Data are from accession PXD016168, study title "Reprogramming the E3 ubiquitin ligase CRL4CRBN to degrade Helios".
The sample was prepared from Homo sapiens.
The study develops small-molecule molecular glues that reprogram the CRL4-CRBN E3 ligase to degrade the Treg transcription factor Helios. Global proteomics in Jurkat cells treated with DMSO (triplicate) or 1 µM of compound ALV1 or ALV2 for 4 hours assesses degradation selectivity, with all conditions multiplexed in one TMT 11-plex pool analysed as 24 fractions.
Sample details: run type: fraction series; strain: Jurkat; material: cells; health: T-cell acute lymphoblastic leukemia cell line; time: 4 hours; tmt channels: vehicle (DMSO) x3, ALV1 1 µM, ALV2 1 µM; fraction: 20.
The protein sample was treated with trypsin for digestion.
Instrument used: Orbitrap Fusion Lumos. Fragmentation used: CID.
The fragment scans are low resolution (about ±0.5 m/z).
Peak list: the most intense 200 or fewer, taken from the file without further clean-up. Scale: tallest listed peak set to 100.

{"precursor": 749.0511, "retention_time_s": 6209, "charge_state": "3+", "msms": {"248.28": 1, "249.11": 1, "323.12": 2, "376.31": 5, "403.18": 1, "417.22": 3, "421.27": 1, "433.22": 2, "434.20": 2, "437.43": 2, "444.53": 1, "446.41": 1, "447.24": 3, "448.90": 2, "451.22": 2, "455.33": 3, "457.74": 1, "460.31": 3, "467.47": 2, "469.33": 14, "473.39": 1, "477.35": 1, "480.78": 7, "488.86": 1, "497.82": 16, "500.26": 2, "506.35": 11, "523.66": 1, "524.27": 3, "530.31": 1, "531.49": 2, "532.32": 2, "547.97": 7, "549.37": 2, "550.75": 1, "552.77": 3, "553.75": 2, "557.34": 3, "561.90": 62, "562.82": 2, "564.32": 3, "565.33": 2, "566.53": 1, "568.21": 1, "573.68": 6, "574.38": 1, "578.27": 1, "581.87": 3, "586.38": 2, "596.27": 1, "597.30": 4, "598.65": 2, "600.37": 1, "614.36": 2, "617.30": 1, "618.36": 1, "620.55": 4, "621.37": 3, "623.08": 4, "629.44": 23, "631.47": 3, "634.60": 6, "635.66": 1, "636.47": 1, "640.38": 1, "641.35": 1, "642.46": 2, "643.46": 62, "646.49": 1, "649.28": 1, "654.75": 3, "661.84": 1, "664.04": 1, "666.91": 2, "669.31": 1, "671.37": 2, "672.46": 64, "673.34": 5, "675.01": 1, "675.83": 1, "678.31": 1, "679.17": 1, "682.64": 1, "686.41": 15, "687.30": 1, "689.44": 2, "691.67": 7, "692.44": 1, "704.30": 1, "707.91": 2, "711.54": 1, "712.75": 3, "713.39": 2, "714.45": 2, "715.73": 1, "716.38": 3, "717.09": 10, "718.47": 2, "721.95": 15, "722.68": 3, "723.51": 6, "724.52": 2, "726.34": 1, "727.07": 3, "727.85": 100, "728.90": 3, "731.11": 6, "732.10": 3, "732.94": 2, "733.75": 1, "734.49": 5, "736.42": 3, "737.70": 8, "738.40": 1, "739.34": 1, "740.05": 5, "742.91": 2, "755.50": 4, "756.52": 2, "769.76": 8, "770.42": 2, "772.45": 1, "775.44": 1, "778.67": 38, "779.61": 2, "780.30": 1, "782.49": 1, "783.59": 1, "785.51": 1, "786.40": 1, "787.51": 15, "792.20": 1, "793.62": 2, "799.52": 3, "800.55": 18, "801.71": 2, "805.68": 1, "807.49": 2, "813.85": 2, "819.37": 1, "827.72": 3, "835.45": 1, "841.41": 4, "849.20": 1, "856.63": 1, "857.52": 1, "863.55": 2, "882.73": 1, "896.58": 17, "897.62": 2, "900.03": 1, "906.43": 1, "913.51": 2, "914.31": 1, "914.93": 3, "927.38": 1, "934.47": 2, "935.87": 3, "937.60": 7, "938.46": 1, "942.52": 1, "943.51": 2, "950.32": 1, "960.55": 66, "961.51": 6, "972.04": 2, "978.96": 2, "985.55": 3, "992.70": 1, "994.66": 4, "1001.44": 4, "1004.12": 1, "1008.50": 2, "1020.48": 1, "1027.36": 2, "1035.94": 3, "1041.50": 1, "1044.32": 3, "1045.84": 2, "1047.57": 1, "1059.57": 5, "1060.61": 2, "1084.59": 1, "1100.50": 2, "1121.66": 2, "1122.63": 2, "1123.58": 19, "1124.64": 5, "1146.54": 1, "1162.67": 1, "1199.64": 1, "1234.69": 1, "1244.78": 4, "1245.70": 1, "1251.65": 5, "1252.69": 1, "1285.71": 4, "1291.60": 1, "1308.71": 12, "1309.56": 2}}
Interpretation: [TMT6plex]-TLLDQHGQYPIWM[Oxidation]NQR (confidence 0.99)
Chemical formula: C97[13C]4H154N27[15N]O28S
Calculated monoisotopic mass: 2244.1313 Da
Mass error: +0.1 ppm
Cleavages seen: 10 of 15
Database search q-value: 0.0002
Protein: Protein LLP homolog (LLPH, Q9BRT6)
Residues: 85-100
Taxon: Homo sapiens
Precursor neutral mass: 2244.131 Da
Residues the ladder does not order: T1-D4, I11-W12, Q15-R16
Fragment assignments: y3 at 417.22 | y4 at 564.32 | y6 at 863.55 | y7 at 960.55 | y8 at 1123.58 | y9 at 1251.65 | y10 at 1308.71 | y11^2 at 723.51 | y12^2 at 787.51 | b4 at 672.46 | b5 at 800.55 | b6 at 937.60 | b6^2 at 469.33 | b7 at 994.66 | b7^2 at 497.82 | b8^2 at 561.90 | b9 at 1285.71 | b9^2 at 643.46 | b14^2 at 972.04 | b4 isotope at 673.34 | b5 isotope at 801.71 | b6 isotope at 938.46 | y7 isotope at 961.51 | y8 isotope at 1124.64 | y9 isotope at 1252.69 | y10 isotope at 1309.56